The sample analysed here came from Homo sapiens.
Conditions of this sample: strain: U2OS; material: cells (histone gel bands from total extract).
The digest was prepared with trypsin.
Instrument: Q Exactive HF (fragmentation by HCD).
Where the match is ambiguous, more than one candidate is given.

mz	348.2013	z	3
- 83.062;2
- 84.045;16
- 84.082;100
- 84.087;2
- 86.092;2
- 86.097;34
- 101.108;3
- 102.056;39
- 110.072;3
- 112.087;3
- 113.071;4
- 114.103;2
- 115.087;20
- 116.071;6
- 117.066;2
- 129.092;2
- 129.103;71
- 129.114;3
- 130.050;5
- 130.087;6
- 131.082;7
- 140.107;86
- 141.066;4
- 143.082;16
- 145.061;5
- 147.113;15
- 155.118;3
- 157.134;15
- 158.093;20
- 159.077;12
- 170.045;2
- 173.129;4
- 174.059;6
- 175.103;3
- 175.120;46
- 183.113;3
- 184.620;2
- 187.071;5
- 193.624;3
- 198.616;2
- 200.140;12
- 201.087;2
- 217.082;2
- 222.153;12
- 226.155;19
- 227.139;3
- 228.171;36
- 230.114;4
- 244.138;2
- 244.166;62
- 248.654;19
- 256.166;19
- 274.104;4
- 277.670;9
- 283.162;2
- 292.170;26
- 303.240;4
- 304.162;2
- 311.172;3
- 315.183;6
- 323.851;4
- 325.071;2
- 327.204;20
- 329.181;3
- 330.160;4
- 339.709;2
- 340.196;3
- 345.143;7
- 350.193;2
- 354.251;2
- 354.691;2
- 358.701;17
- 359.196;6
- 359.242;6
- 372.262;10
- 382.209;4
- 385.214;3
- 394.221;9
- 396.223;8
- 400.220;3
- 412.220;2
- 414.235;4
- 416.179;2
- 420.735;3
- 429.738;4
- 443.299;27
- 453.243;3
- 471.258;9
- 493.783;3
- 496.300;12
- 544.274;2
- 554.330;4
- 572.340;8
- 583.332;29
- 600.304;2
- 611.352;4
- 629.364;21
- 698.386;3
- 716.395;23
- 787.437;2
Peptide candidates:
#1 K[+56.0262]AASGEAKPK - good
Chemical formula: C45H79N13O15
Intensity explained: 58%
Precursor neutral mass: 1041.582 Da
Assignments:
m/z 84.045: immonium E-H2O
m/z 84.082: immonium K-NH3
m/z 101.108: immonium K
m/z 102.056: immonium E
m/z 129.103: y1-H2O
m/z 130.087: y1-NH3
m/z 147.113: y1
m/z 157.134: a1
m/z 198.616: b4-H2O++
m/z 222.153: y4++
m/z 226.155: y2-H2O
m/z 227.139: y2-NH3
m/z 228.171: a2
m/z 230.114: int AAS
m/z 244.166: y2
m/z 256.166: b2
m/z 274.104: int SGE
m/z 277.670: y5-H2O++
m/z 311.172: int EAK-H2O
m/z 315.183: y6++
m/z 327.204: b3
m/z 329.181: int EAK
m/z 345.143: int ASGE
m/z 350.193: y7-NH3++
m/z 354.251: y3-H2O
m/z 358.701: y7++
m/z 372.262: y3
m/z 385.214: y8-H2O++
m/z 394.221: y8++
m/z 396.223: b4-H2O
m/z 400.220: b8++
m/z 414.235: b4
m/z 420.735: y9-H2O++
m/z 429.738: y9++
m/z 443.299: y4
m/z 453.243: b5-H2O
m/z 471.258: b5
m/z 554.330: y5-H2O
m/z 572.340: y5
m/z 600.304: b6
m/z 611.352: y6-H2O
m/z 629.364: y6
m/z 698.386: y7-H2O
m/z 716.395: y7
m/z 787.437: y8